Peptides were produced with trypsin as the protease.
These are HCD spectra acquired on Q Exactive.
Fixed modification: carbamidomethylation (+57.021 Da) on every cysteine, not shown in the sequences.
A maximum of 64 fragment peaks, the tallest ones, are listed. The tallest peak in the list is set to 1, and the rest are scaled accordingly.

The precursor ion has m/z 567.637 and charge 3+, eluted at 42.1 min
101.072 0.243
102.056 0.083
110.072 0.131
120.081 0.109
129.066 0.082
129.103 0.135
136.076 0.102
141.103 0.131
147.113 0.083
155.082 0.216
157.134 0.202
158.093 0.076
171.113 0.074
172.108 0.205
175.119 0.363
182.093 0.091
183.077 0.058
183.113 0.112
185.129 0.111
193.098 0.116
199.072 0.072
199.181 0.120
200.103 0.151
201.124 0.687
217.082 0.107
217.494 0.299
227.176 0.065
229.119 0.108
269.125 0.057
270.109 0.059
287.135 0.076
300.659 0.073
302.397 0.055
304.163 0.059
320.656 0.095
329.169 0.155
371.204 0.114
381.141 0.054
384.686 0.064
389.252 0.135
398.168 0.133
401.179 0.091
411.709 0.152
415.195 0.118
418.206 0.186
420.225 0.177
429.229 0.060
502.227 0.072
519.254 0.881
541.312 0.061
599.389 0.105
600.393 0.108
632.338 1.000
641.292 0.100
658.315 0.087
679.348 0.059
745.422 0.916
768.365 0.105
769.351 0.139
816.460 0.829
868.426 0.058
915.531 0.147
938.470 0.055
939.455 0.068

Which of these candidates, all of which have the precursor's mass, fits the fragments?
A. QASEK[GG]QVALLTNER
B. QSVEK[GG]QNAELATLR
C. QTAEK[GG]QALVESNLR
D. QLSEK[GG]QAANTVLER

A

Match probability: 99%
Assignments: 175.119 (y1); 304.163 (y2); 418.206 (y3); 519.254 (y4); 632.338 (y5); 745.422 (y6); 816.460 (y7); 915.531 (y8); 200.103 (b2); 287.135 (b3); 658.315 (b5); 158.093 (y1-NH3); 401.179 (y3-NH3); 502.227 (y4-NH3); 182.093 (b2-H2O); 183.077 (b2-NH3); 269.125 (b3-H2O); 270.109 (b3-NH3); 398.168 (b4-H2O); 641.292 (b5-NH3); 320.656 (b5-H2O++); 768.365 (b6-H2O); 769.351 (b6-NH3); 384.686 (b6-H2O++); 868.426 (b7-NH3); 938.470 (b8-H2O); 939.455 (b8-NH3); 101.072 (a1); 172.108 (a2); 157.134 (internal-AL-CO); 171.113 (internal-VA); 185.129 (internal-AL); 199.072 (internal-SE-H2O); 199.181 (internal-LL-CO); 217.082 (internal-SE); 227.176 (internal-LL); 371.204 (internal-K[GG]Q); 541.312 (internal-K[GG]QVA); 102.056 (imm E)